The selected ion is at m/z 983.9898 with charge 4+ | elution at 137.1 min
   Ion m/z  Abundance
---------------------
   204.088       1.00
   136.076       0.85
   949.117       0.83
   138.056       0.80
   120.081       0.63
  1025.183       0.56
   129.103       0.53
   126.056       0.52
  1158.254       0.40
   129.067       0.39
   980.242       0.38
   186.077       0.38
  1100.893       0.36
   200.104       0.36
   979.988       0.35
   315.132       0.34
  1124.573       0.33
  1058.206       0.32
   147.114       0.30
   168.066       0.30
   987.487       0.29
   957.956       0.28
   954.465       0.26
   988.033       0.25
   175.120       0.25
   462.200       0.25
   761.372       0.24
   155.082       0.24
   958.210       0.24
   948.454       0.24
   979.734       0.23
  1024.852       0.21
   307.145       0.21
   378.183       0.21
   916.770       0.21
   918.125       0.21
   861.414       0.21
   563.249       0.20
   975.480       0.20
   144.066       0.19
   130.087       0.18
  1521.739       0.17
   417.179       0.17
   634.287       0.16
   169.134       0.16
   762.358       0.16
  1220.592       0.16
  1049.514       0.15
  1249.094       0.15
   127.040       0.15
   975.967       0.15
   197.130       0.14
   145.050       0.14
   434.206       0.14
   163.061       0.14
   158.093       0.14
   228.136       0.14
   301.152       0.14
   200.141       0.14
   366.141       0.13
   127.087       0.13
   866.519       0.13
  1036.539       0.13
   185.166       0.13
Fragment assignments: 136.08 Y immonium | 120.08 F immonium | 1025.18 y27^3 isotope | 129.10 y1-H2O | 129.07 b2 | 980.24 precursor-NH3^4 2nd isotope | 200.10 b3 | 979.99 precursor-NH3^4 isotope | 315.13 b4 | 147.11 y1 | 462.20 b5 | 761.37 y13^2 | 979.73 precursor-NH3^4 | 1024.85 y27^3 | 307.15 y2 | 378.18 y3 | 861.41 b9 | 563.25 b6 | 130.09 y1-NH3 | 1521.74 y13 | 634.29 b7 | 434.21 a5 | 301.15 internal TAQ
Plausible peptides:
- GAADFTAQVIVLNH[+57.0215]PGQISNGYTPVLDC[+57.0215]HTAHIAC[+57.0215]K - 0.30
Measured neutral mass: 3931.930 Da

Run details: The specimen is from Bombyx mori. The study characterises the N-glycome and N-glycoproteome of the silkworm Bombyx mori larvae and pupae, including virus-susceptible and virus-resistant strains, and finds glucuronylated and phosphorylcholine-modified glycans. The deposited run is a HILIC-enriched tryptic glycopeptide sample used to identify which proteins carry these glycans. Experimental condition: extract: HILIC glycopeptide enrichment, trypsin in-solution digest. Proteins were proteolysed with trypsin. Mass spectrometer Q Exactive HF, fragmentation HCD.